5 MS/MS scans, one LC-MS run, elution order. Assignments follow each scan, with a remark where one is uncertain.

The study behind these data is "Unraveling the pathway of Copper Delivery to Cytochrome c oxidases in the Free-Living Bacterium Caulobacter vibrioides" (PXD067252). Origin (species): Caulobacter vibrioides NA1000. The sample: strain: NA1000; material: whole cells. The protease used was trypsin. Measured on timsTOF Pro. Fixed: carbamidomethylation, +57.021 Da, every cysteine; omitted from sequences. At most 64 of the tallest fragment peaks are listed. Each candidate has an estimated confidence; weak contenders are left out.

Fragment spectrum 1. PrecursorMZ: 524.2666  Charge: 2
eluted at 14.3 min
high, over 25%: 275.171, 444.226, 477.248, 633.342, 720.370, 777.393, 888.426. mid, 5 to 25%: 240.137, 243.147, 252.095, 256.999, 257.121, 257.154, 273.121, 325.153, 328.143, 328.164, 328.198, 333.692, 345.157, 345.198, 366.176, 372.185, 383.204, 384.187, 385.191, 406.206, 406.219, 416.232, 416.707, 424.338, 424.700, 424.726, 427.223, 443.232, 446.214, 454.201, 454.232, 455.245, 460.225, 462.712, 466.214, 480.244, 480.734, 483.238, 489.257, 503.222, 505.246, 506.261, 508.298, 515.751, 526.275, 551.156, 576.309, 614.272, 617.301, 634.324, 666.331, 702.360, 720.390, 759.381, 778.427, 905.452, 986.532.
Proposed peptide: AAGSGRAGTGSR
Match probability: 0.65
Fragment ions: 477.248: y5, 424.726: y9^2+, 905.452: y10, 888.426: y10-NH3, 444.226: y10-H2O^2+, 480.244: y11-NH3^2+, 483.238: b6-NH3, 385.191: b10-NH3^2+, 515.751: parent-NH3^2+, 273.121: internal-AGSG

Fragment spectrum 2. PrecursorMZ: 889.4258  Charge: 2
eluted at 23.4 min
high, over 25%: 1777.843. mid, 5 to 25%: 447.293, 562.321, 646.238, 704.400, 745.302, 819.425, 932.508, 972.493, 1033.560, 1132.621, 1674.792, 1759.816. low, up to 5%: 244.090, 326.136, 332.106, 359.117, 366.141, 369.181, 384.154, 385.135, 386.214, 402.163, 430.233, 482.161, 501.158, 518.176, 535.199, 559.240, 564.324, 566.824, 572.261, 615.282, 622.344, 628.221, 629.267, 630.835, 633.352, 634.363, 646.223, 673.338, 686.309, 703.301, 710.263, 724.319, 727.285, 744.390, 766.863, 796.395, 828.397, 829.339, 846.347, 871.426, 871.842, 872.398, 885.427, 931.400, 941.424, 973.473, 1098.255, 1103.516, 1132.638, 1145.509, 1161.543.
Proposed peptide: no reliable match

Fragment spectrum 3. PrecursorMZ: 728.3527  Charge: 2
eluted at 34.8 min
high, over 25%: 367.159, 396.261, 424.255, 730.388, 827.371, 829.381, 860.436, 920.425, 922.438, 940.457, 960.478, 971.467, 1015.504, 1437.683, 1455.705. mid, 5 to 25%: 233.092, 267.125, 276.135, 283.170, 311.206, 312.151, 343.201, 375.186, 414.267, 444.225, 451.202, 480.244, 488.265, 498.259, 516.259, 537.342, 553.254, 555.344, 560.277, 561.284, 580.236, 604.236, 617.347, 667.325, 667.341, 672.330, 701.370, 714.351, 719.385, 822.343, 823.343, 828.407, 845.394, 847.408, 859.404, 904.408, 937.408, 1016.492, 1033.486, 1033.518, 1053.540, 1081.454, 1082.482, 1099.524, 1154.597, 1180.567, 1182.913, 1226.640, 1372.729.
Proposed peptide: ETATLICYEVTR
Match probability: 0.90
Modifications: only the fixed ones
Share of listed intensity explained: 17%
Bond coverage: 6 of 11
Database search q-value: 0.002
Source protein: Uracil phosphoribosyltransferase (upp, B8GYP3)
Protein positions: 35-46
Residues whose order the peaks leave open: E1-A3, Y8-V10, T11-R12
Fragment ions: 667.341: y5, 827.371: y6, 940.457: y7, 1053.540: y8, 1154.597: y9, 1180.567: b10, 922.438: y7-H2O, 498.259: b5-H2O

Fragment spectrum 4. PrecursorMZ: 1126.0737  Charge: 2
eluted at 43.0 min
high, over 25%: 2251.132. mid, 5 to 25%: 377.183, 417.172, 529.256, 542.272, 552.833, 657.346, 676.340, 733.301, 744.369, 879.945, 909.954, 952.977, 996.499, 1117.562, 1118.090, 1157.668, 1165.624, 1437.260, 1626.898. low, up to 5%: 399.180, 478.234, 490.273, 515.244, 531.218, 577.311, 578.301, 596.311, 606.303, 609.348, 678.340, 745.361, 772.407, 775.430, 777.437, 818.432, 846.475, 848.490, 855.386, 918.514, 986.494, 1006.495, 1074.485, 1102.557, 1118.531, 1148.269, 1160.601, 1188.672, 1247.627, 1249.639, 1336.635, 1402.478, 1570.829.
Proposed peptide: no peptide assigned

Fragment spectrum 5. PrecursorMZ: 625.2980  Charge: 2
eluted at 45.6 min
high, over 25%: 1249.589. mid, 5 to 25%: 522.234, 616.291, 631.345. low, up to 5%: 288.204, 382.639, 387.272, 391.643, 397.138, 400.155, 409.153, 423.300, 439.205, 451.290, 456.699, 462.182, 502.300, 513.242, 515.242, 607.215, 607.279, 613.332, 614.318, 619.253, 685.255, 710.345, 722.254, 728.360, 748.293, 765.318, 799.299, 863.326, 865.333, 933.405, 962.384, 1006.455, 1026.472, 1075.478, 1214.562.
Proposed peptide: no peptide assigned